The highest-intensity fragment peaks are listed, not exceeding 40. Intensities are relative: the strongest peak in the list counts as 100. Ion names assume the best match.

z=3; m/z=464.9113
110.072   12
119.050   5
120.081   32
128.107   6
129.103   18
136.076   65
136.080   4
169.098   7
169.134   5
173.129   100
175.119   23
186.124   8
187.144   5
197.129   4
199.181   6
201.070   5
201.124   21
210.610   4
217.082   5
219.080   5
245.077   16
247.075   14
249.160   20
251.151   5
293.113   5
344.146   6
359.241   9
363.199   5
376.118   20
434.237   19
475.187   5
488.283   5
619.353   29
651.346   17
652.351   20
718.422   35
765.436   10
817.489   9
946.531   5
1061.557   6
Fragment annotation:
175.119,y1 +R
363.199,y3 +TS
434.237,y4 +A
619.353,y5 +K[Carbamidomethyl]
718.422,y6 +V
817.489,y7 +V
946.531,y8 +E
1061.557,y9 +D
201.124,b2 +SL
173.129,a2
217.082,int DE-CO
219.080,int MD-CO
245.077,int DE
247.075,int MD
344.146,int DEV
376.118,int MDE
475.187,int MDEV
Proposed sequence: SLMDEVVK[Carbamidomethyl]ATSR
Probability: 90%
Runners-up: none
Modified residues: carbamidomethylation on K8 | Molecular formula: C57H101N17O21S | Calculated mass: 1391.7079 Da | Mass error: +3.0 ppm | Explained intensity: 54% | Bonds covered: 9 of 11 | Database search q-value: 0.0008 | From protein: Phosphoglycerate kinase 1 (Pgk1, P09411) | Protein positions: 354-365 | Observed mass: 1391.712 Da | Order not shown by the fragments: S1-L2, T10-S11

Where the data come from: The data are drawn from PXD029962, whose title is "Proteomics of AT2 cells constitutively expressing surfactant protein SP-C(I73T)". Taxonomy: Mus musculus. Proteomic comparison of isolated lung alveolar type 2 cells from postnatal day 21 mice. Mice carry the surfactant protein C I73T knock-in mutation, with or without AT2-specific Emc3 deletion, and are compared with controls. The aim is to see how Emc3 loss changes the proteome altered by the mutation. Sample details: strain: C57BL/6J; material: isolated lung alveolar type 2 cells; genotype: Sftpc I73T knock-in with Emc3 deletion in AT2 cells (I73T/CreERT;Emc3 flox/flox). The enzyme used for digestion was trypsin. Acquired on Q Exactive HF with HCD.